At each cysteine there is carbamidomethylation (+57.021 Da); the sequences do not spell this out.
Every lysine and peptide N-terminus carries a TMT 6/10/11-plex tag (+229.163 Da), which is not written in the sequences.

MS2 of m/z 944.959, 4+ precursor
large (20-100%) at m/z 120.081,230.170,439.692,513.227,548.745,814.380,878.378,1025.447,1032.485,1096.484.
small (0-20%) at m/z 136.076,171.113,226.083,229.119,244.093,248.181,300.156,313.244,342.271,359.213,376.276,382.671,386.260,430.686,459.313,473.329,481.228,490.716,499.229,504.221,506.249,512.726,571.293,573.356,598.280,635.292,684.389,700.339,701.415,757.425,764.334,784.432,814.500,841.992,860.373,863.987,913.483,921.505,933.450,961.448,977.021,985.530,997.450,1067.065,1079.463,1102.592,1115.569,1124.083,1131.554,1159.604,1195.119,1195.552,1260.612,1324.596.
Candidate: EM[Oxidation]EENFAVEAANYQDTIGRLQDEIQNM[Oxidation]K
Conf.: good, 90%
Bond coverage: 10 of 27 | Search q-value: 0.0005 | Protein: Vimentin (VIM, P08670) | Residues: 346-373 | Species: Homo sapiens | Measured neutral mass: 3775.807 Da | Order taken from the database: A10-M27
Ion assignments: 120.08 (immonium F), 136.08 (immonium Y), 230.17 (intact tag), 300.16 (int AVE), 359.21 (b1), 376.28 (y1), 459.31 (y2-CH4SO), 506.25 (b2), 571.29 (b3-CH4SO), 573.36 (y3-CH4SO), 635.29 (b3), 700.34 (b4-CH4SO), 701.42 (y4-CH4SO), 764.33 (b4), 814.38 (b5-CH4SO), 814.50 (y5-CH4SO), 860.37 (b5-H2O), 878.38 (b5), 961.45 (b6-CH4SO), 997.45 (a6), 1025.45 (b6), 1032.49 (b7-CH4SO), 1079.46 (b7-NH3), 1096.48 (b7), 1131.55 (b8-CH4SO), 1195.55 (b8), 1324.60 (b9)

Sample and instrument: The sample under study is from Homo sapiens. The sample: material: lung tissue; clinical group: never-smoker lung adenocarcinoma without EGFR or ALK alteration; extract: tryptic peptides, high-pH reversed-phase fraction, global proteome; fraction: 1. Digested with trypsin. Fragmentation by HCD; spectra measured on Q Exactive.